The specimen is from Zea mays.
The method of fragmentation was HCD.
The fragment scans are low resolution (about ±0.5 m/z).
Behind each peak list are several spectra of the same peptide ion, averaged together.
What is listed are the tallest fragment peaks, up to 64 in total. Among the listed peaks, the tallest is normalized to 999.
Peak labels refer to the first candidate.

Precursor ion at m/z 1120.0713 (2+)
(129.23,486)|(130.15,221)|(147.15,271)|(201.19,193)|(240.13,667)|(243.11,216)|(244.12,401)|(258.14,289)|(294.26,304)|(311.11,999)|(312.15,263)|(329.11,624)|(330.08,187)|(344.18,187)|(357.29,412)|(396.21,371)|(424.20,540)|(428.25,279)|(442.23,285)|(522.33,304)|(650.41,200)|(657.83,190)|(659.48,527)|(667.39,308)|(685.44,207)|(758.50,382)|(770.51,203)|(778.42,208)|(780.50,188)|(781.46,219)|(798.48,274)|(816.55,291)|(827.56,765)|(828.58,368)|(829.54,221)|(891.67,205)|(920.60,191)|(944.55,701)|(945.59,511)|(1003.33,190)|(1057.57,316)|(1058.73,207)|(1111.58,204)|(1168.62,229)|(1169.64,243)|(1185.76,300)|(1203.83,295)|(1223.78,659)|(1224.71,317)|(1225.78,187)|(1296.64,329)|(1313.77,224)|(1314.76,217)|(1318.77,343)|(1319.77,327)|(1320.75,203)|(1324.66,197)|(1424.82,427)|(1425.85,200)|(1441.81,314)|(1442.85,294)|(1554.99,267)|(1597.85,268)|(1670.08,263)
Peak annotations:
  147.15 y1
  294.26 y2
  522.33 y4
  659.48 y5
  758.50 y6
  944.55 y8
  1057.57 y9
  1185.76 y10
  1313.77 y11
  1441.81 y12
  1554.99 y13
  1670.08 y14
  258.14 b2
  329.11 b3
  442.23 b4
  685.44 b6
  798.48 b7
  129.23 y1-H2O
  1168.62 y10-NH3
  1424.82 y12-NH3
  240.13 b2-H2O
  311.11 b3-H2O
  424.20 b4-H2O
  667.39 b6-H2O
  780.50 b7-H2O
  781.46 b7-NH3
  770.51 a7
  945.59 y8 M+1
  1058.73 y9 M+1
  1314.76 y11 M+1
  1425.85 y12-NH3 M+1
  1442.85 y12 M+1
Assignment: EQAIQDIQQQIGEVHEVFK (99%)
Modified residues: none; Elemental formula: C98H155N27O33; Bonds covered: 15 of 18; Stretches of unproven order: E1-Q2, G12-E13, E16-V17